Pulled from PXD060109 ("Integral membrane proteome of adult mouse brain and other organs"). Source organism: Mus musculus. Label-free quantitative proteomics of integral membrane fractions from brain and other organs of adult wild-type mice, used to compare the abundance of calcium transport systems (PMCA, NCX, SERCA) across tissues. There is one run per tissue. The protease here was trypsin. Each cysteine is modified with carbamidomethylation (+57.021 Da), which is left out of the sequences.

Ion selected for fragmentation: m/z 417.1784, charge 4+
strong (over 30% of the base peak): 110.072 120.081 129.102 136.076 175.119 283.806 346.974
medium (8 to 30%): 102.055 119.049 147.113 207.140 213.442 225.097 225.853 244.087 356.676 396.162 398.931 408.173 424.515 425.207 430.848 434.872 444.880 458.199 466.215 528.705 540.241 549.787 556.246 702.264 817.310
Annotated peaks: 175.119 [y1 +R] | 556.246 [y4 +HED] | 356.676 [y5 2+ +R] | 425.207 [y6 2+ +H] | 283.806 [y6 3+] | 540.241 [y8 2+ +DD] | 458.199 [b4] | 702.264 [b6 +ED] | 817.310 [b7 +D] | 102.055 [E immonium] | 110.072 [H immonium]
Best candidate: GREDEDDHRHEDR - 0.99
Mods: none | Molecular formula: C63H96N26O28 | Theoretical neutral mass: 1664.6887 Da | Precursor error: -2.5 ppm | From protein: Cell surface A33 antigen (Gpa33, Q9JKA5) | Taxon: Mus musculus | Observed mass: 1664.684 Da